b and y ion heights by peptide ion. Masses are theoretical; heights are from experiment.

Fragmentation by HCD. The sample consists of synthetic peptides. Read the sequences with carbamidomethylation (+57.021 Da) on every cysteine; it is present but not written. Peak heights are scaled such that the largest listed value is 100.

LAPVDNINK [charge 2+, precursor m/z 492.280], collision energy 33
-----
147.1128 ... 13 y1
185.1284 ... 15 b2
261.1557 ... 21 y2
374.2398 ... 4 y3
400.2191 ... 100 y7++
435.7376 ... 2 y8++
488.2827 ... 14 y4
603.3097 ... 56 y5
702.3781 ... 44 y6
799.4308 ... 42 y7
870.4680 ... 4 y8
-----

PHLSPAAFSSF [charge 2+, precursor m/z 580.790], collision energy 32
-----
166.0863 ... 100 y1
235.1190 ... 29 b2
253.1183 ... 54 y2
302.1661 ... 4 b6++
337.6847 ... 11 b7++
340.1503 ... 9 y3
348.2030 ... 10 b3
411.2189 ... 4 b8++
435.2350 ... 21 b4
454.7349 ... 3 b9++
487.2187 ... 3 y4
532.2878 ... 3 b5
603.3250 ... 26 b6
674.3621 ... 85 b7
726.3457 ... 3 y7
821.4304 ... 29 b8
908.4625 ... 16 b9
995.4945 ... 5 b10
-----

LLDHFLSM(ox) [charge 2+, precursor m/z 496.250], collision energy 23
-----
166.0532 ... 84 y1
227.1754 ... 20 b2
253.0853 ... 98 y2
342.2024 ... 2 b3
366.1693 ... 6 y3
413.7265 ... 1 b7++
439.7075 ... 4 y7++
479.2613 ... 6 b4
513.2377 ... 10 y4
626.3297 ... 24 b5
650.2966 ... 2 y5
739.4138 ... 100 b6
765.3236 ... 59 y6
826.4457 ... 64 b7
878.4077 ... 23 y7
-----

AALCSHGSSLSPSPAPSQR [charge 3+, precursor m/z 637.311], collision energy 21
-----
143.0815 ... 1 b2
244.1348 ... 3 y4++
328.1797 ... 44 y6++
371.6957 ... 3 y7++
420.2221 ... 100 y8++
436.1900 ... 1 b9++
463.7382 ... 22 y9++
487.2623 ... 15 y4
492.7320 ... 6 b10++
536.2480 ... 24 b11++
558.2994 ... 3 y5
584.7744 ... 8 b12++
628.2904 ... 20 b13++
655.3522 ... 58 y6
712.3354 ... 4 b15++
742.3842 ... 11 y7
784.3406 ... 2 b8
827.8837 ... 2 y16++
839.4370 ... 38 y8
871.3727 ... 4 b9
884.4258 ... 3 y17++
926.4690 ... 5 y9
984.4567 ... 12 b10
1071.4888 ... 46 b11
1255.5736 ... 8 b13
-----

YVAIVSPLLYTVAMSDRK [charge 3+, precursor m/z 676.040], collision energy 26
-----
147.1128 ... 4 y1
263.1390 ... 34 b2
303.2139 ... 4 y2
334.1761 ... 24 b3
447.2602 ... 6 b4
505.2729 ... 2 y4
546.3286 ... 1 b5
636.3134 ... 4 y5
697.3790 ... 22 y12++
707.3505 ... 5 y6
740.8951 ... 38 y13++
790.4293 ... 54 y14++
806.4189 ... 4 y7
846.9713 ... 21 y15++
882.4899 ... 100 y16++
907.4666 ... 5 y8
932.0240 ... 5 y17++
1070.5299 ... 7 y9
1183.6140 ... 4 y10
1393.7509 ... 6 y12
1480.7828 ... 2 y13
-----